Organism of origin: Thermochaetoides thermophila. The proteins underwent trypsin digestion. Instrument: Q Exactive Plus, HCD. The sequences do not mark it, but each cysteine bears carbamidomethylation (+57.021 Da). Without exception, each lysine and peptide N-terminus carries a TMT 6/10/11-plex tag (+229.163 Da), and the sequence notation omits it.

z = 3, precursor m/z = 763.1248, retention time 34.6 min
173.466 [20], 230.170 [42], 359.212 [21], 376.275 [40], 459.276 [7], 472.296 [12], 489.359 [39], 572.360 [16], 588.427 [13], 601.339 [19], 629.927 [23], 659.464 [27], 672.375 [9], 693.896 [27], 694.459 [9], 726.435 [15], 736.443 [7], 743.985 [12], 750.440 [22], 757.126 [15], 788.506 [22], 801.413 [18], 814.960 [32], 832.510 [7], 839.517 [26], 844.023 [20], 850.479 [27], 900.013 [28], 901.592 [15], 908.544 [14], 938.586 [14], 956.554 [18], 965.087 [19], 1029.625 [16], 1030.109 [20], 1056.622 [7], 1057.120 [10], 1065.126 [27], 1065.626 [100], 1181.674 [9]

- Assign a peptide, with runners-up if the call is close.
  * ELEAEVEKLEAVLK	0.99

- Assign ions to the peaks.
  y1 +K 376.275
y2 +L 489.359
y3 +V 588.427
y4 +A 659.464
y5 +E 788.506
y6 +L 901.592
y7++ +K 629.927
y9++ +VE 743.985
y11++ +AE 844.023
y12++ +E 908.544
y13++ +L 965.087
b1 +E 359.212
b2 +L 472.296
b3 +E 601.339
b4 +A 672.375
b5 +E 801.413
b8++ +VEK 693.896
b9++ +L 750.440
b10++ +E 814.960
b11++ +A 850.479
b12++ +V 900.013
b13++ +L 956.554
precursor-H2O+++ 757.126
whole tag 230.170

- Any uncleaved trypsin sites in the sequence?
  Number missed: 1, directly after K8.